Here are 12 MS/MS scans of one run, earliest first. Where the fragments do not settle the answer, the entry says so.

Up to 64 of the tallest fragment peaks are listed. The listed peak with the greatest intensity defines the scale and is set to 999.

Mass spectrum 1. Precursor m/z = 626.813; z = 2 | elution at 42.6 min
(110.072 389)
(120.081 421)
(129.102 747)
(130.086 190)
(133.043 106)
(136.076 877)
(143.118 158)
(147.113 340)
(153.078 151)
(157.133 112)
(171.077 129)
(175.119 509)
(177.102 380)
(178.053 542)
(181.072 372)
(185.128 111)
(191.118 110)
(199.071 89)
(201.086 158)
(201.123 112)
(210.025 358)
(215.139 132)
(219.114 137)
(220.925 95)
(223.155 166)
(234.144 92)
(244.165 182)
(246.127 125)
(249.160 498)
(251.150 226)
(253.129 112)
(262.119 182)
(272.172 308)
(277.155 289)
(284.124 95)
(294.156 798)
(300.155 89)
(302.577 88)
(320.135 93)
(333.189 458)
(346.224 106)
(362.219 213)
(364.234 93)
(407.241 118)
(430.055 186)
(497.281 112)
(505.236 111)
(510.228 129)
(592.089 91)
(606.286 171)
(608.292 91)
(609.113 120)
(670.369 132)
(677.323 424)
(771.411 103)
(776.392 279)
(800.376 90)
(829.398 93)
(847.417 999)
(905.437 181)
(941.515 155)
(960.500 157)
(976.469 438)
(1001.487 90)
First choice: none found

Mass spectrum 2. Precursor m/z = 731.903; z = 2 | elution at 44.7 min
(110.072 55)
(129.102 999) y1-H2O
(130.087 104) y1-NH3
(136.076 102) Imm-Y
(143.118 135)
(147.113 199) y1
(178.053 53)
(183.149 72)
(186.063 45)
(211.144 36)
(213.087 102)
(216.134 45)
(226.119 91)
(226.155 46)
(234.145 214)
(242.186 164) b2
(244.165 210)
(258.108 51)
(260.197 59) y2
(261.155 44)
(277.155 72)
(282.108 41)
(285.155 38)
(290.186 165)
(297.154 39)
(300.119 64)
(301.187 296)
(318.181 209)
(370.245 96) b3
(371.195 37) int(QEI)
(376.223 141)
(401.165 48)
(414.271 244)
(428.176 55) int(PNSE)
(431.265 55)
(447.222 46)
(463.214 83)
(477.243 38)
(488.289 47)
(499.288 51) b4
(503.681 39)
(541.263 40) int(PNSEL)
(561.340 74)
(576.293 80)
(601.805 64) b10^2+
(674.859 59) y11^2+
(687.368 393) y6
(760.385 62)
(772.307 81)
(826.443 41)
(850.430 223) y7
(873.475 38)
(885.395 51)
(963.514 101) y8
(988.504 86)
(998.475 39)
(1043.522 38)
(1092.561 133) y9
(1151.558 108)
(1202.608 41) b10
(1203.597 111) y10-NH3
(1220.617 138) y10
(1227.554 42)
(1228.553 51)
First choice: LKQEIYPNSELK with an M+1 precursor, 99%
Modified residues: none
Chemical formula: C66H108N16O21
Backbone bonds with an ion: 8 of 11

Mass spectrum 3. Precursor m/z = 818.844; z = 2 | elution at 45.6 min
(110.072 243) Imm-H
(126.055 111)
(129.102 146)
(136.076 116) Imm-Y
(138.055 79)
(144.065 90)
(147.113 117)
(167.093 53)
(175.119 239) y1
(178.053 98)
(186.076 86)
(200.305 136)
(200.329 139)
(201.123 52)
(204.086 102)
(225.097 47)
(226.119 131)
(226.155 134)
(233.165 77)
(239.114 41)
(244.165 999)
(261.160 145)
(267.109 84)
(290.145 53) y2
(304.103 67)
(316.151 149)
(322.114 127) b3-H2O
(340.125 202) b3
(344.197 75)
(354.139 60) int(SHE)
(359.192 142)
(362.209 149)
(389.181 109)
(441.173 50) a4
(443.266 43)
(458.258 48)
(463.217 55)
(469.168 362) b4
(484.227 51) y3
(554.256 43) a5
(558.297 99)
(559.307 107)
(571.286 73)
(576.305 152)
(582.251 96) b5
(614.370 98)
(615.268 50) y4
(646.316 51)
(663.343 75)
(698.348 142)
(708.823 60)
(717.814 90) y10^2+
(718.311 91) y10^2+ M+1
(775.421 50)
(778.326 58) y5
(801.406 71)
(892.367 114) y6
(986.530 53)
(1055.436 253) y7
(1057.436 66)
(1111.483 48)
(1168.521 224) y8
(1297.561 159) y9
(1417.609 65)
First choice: DSHEIYNYMH[Carbamidomethyl]DR, 70%

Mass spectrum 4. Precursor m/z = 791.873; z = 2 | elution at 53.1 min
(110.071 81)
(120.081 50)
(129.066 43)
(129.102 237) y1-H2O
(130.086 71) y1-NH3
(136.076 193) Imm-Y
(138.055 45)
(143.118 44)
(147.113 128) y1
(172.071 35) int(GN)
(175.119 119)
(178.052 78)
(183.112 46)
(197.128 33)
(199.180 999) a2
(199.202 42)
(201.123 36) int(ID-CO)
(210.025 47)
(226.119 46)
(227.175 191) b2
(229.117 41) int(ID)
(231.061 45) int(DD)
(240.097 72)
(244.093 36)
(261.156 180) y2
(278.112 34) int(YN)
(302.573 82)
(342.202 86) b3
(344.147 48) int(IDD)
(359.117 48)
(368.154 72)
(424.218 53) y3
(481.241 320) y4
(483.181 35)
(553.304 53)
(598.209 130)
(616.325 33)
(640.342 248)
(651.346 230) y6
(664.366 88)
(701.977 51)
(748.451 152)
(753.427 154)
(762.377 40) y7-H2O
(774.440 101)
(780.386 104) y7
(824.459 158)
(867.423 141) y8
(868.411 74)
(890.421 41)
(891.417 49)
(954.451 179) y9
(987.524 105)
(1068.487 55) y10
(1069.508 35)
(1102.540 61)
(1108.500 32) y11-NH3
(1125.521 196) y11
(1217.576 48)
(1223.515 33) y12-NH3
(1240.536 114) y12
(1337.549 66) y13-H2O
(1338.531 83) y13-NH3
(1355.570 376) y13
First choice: LIDDGNSSEGLGYNK with an M+1 precursor, 99%
Modified residues: none
Chemical formula: C66H104N18O27
Backbone bonds with an ion: 12 of 14

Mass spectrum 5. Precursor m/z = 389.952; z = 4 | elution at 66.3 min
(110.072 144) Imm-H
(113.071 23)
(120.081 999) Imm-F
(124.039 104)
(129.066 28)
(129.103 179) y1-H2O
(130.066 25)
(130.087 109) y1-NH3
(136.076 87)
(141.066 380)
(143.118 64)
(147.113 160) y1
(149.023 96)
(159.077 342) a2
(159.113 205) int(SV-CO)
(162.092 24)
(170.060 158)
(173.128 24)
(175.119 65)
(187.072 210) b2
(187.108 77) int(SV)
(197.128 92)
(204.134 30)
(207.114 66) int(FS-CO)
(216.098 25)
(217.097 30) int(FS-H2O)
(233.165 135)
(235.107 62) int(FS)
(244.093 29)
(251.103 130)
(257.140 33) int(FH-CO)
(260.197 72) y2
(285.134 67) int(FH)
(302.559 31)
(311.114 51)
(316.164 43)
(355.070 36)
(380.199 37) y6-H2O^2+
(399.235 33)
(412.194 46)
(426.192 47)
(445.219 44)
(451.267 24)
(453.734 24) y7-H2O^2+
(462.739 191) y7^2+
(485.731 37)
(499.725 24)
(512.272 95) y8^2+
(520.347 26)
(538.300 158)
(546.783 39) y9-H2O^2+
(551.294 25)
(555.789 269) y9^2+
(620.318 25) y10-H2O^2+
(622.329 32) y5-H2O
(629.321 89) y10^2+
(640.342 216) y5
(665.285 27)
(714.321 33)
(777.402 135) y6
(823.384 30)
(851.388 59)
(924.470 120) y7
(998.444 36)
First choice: GEIFSVFHGEH[Carbamidomethyl]LK, 50% / GEIFSVFHGE[Carbamidomethyl]HLK, 25%
The fragments leave the site open.

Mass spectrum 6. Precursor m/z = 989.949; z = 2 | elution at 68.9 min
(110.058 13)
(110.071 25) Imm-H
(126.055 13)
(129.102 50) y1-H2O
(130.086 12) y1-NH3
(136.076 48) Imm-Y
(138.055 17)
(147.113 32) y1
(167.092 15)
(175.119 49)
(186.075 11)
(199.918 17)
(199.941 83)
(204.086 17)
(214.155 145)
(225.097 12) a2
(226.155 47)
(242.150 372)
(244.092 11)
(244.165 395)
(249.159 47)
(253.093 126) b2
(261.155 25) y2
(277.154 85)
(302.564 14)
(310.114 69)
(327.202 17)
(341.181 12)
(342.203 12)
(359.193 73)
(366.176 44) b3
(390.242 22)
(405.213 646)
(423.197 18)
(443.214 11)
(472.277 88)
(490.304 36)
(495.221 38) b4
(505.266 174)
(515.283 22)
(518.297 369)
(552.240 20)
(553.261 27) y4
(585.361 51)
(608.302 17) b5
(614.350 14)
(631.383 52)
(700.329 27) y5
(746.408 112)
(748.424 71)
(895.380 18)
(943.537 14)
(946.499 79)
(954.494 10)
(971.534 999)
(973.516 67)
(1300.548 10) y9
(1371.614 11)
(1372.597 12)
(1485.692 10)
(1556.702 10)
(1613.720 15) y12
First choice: DHIEIAENYH[Carbamidomethyl]FYENK, 25% / DHIEIAE[Carbamidomethyl]NYHFYENK, 10%
The fragments leave the site open.

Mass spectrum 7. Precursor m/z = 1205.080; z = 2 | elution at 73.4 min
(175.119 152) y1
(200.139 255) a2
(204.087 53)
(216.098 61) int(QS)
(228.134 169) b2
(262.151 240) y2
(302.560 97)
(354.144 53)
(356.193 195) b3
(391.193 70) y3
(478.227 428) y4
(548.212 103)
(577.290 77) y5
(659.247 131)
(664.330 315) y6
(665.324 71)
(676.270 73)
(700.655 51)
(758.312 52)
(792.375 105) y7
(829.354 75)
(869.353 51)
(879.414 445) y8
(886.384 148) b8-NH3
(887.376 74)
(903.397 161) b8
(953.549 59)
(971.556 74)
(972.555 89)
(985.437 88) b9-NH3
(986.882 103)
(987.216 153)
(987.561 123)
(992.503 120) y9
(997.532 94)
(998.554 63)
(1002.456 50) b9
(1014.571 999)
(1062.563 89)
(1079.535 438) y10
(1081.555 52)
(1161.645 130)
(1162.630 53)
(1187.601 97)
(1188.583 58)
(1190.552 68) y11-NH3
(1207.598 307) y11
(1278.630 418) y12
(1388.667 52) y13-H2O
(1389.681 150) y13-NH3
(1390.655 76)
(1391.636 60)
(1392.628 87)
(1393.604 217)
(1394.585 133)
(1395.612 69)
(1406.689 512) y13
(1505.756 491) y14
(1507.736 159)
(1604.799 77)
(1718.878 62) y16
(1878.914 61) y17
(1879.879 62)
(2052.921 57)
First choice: NIQSSC[Carbamidomethyl]NVVQAQSLSQSVSESR with an M+1 precursor, 99%
Modified residues: carbamidomethylation on C6
Chemical formula: C95H162N32O39S
Backbone bonds with an ion: 18 of 21

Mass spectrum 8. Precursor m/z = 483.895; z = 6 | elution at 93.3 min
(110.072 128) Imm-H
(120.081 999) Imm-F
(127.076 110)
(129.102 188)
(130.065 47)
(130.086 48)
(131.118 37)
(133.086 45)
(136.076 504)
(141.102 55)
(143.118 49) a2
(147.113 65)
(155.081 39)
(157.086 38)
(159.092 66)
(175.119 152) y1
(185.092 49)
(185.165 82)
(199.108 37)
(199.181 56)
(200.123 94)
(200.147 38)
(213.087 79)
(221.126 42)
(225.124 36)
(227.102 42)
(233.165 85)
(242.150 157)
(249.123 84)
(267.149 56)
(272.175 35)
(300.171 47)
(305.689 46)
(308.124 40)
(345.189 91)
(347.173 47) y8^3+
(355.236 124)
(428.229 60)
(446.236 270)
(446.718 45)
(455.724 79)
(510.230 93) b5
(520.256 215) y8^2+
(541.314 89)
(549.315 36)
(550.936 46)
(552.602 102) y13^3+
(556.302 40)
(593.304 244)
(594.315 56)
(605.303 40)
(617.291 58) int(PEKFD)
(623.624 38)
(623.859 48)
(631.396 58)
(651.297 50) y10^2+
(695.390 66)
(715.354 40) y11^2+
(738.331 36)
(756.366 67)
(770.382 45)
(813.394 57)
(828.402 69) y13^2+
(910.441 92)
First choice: GLHSDPEFFPDPEKFDPDRFHPDR with an M+1 precursor, 70%

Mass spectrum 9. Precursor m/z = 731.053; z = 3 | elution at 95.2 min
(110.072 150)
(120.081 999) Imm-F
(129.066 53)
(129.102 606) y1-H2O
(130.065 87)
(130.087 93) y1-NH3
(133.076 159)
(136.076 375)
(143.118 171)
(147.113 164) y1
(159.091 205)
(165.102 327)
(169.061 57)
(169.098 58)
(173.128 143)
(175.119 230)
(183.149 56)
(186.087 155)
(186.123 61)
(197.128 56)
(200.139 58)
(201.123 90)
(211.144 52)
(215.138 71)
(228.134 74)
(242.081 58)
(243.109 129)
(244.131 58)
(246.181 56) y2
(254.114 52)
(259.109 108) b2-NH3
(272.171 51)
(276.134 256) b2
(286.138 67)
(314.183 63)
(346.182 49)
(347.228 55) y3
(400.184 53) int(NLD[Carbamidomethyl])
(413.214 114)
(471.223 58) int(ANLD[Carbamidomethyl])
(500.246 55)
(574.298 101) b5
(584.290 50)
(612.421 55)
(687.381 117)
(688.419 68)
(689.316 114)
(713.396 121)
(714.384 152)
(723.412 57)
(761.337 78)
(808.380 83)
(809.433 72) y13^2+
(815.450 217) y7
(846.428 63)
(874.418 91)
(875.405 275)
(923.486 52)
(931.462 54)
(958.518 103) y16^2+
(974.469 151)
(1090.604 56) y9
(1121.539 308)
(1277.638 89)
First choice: FQANLD[Carbamidomethyl]VQQFKPEEITVK, 35%

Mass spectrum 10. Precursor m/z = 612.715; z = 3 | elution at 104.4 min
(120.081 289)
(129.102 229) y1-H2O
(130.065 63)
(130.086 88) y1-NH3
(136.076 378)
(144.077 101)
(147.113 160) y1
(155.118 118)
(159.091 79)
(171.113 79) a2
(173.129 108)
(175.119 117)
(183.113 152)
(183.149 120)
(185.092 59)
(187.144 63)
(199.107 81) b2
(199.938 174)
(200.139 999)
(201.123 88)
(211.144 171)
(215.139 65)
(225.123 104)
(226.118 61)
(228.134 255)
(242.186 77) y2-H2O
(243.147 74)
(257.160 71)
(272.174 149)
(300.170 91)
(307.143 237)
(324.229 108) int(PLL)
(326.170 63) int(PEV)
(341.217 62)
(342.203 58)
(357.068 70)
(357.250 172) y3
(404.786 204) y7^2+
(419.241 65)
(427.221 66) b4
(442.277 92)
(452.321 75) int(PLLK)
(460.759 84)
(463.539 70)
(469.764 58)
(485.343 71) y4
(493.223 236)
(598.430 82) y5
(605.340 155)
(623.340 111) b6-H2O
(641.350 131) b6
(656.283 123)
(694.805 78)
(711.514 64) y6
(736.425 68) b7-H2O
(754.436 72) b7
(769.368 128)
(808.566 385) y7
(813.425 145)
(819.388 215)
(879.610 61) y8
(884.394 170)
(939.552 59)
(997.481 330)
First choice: TPEVTLLTTAPLLKPIK with an M+1 precursor, 99%
Modified residues: none
Chemical formula: C86H151N19O24
Backbone bonds with an ion: 11 of 16

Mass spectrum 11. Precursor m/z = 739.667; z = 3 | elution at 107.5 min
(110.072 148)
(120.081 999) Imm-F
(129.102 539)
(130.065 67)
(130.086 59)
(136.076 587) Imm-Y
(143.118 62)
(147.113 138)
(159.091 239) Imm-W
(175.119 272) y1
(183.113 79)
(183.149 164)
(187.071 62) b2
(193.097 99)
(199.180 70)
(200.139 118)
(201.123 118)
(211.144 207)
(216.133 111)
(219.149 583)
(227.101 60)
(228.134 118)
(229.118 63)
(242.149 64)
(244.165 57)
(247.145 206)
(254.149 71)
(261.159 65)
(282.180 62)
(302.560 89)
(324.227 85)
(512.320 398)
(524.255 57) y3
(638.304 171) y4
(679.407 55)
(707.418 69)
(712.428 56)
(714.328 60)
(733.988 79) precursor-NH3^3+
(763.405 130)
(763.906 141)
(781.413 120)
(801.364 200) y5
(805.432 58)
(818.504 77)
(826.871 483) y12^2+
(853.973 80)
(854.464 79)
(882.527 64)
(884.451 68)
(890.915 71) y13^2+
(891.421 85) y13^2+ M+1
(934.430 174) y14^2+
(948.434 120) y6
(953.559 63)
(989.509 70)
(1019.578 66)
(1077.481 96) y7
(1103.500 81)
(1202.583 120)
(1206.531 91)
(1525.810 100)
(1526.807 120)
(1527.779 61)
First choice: EGYSKPEVVEEFYNYWR and a sodium ion in place of a proton (+21.982 Da), position not fixed by the fragments, 90%

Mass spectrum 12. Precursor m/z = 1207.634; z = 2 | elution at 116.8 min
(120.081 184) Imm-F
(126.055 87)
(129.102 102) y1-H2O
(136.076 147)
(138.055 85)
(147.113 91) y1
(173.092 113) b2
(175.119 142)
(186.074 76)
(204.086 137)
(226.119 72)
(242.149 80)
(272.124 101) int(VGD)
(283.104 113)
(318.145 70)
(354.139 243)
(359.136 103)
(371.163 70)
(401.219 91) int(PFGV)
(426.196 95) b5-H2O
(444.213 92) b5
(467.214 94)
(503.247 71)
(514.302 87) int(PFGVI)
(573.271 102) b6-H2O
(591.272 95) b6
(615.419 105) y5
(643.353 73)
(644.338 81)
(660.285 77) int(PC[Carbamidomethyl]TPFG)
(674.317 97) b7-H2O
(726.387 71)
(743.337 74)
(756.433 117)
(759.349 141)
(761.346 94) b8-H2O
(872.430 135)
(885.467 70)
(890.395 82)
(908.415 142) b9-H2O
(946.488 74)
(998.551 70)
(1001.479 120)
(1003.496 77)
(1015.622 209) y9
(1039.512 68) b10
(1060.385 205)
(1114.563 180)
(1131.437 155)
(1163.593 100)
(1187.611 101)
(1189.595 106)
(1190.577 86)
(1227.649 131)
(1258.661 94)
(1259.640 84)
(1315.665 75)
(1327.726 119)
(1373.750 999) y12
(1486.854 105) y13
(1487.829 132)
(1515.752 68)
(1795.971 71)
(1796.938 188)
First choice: TAVGDFTSFIPC[Carbamidomethyl]TPFGVIELIK with an M+2 precursor, 90%
Modified residues: carbamidomethylation on C12
Chemical formula: C113H174N24O32S
Backbone bonds with an ion: 8 of 21

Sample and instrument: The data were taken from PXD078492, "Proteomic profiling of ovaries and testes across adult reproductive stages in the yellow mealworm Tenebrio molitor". Species of origin: Tenebrio molitor. Recorded for this sample: material: ovary; time: 1 days post-eclosion. Proteolysis: trypsin. The instrument in this experiment was Q Exactive HF; ions were fragmented by HCD.